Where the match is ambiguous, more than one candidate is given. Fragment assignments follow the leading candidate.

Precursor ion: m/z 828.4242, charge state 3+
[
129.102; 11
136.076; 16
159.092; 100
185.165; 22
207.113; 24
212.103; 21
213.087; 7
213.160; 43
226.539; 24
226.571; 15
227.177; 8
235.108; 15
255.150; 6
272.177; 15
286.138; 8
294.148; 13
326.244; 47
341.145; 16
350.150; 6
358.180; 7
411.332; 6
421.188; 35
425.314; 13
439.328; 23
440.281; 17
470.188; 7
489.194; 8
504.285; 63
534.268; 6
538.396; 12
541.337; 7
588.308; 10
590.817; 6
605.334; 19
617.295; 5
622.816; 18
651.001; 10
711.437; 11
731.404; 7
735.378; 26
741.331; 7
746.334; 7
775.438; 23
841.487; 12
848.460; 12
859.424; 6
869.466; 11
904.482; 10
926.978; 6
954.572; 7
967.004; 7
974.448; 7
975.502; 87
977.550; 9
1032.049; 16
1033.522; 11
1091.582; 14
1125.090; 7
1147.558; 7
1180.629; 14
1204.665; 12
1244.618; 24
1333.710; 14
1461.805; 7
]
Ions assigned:
588.308 → y5
735.378 → y6
848.460 → y7
1091.582 → y9
1204.665 → y10
1333.710 → y11
1461.805 → y12
731.404 → y12^2
869.466 → y14^2
926.978 → y15^2
975.502 → y16^2
1032.049 → y17^2
1125.090 → y18^2
235.108 → b2
421.188 → b3
534.268 → b4
207.113 → a2
213.087 → internal PD
350.150 → internal YW
504.285 → internal DKIF
617.295 → internal PDFEK
746.334 → internal PDFEKE
136.076 → imm Y
159.092 → imm W
Best hit: AYWLPDFEKEIDKIFAENVR
Match confidence: high, 99%
Theoretical neutral mass: 2482.2533 Da | Error: -1.0 ppm | Matched intensity: 48% | Bond coverage: 12 of 19 | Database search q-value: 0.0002 | Source protein: Peptide/nickel transport system substrate-binding protein (SAMN02745226_00411, A0A1M7S0N2) | Position in protein: 496-515 | Protein's organism: Fervidobacterium gondwanense | Precursor neutral mass: 2482.251 Da | Order not fixed by the main ion series: A1-Y2, F7-E8, D12-K13, A16-R20

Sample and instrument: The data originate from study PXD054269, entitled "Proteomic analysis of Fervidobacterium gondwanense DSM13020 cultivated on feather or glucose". Species: Fervidobacterium gondwanense DSM 13020. Sample conditions: strain: DSM 13020; genome: CP126501. The protein sample was treated with trypsin for digestion. The mass spectrometer was Orbitrap Exploris 480.